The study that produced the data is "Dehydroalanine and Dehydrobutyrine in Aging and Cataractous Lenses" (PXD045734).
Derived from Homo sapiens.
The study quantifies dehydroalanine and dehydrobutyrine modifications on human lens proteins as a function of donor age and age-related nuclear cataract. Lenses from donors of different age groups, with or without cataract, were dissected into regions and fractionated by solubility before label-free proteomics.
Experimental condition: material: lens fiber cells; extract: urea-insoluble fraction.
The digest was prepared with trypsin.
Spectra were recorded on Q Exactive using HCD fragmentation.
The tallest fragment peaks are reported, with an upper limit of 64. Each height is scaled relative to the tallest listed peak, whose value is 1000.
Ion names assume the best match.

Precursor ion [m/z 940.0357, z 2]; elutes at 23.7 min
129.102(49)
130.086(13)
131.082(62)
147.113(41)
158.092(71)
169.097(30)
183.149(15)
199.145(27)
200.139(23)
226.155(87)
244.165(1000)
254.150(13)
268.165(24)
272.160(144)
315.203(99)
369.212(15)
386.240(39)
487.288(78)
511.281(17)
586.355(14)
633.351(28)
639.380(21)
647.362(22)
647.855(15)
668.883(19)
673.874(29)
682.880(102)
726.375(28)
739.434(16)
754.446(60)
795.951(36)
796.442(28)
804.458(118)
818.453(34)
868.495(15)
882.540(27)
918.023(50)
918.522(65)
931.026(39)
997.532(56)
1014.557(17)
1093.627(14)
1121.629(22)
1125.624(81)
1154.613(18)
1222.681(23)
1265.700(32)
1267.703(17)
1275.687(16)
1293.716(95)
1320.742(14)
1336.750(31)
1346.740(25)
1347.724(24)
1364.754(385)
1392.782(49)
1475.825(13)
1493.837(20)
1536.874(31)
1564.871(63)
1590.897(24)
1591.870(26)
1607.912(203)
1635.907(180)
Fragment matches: 147.113 -> y1 +K; 244.165 -> y2 +P; 315.203 -> y3 +A; 386.240 -> y4 +A; 487.288 -> y5 +T; 586.355 -> y6 +V; 754.446 -> y8 +PA; 882.540 -> y9 +K; 1607.912 -> y15; 804.458 -> y15++; 272.160 -> b2 +(cam)-TI; 369.212 -> b3 +P; 868.495 -> b7; 997.532 -> b8 +E; 1125.624 -> b9 +K; 1222.681 -> b10 +P; 1293.716 -> b11 +A; 647.362 -> b11++; 1392.782 -> b12 +V; 1493.837 -> b13 +T; 1564.871 -> b14 +A; 1635.907 -> b15 +A; 818.453 -> b15++; 129.102 -> y1-H2O; 130.086 -> y1-NH3; 226.155 -> y2-H2O; 639.380 -> y7-H2O; 1590.897 -> y15-NH3; 795.951 -> y15-NH3++; 254.150 -> b2-H2O; 1475.825 -> b13-H2O; 131.082 -> a1; 1536.874 -> a14; 931.026 -> prec-H2O++; 169.097 -> PA internal; 268.165 -> PAV internal; 726.375 -> PITREE internal
Best hit: (cam)-TIPITREEKPAVTAAPK (prob. 70%)
Measured neutral mass: 1878.057 Da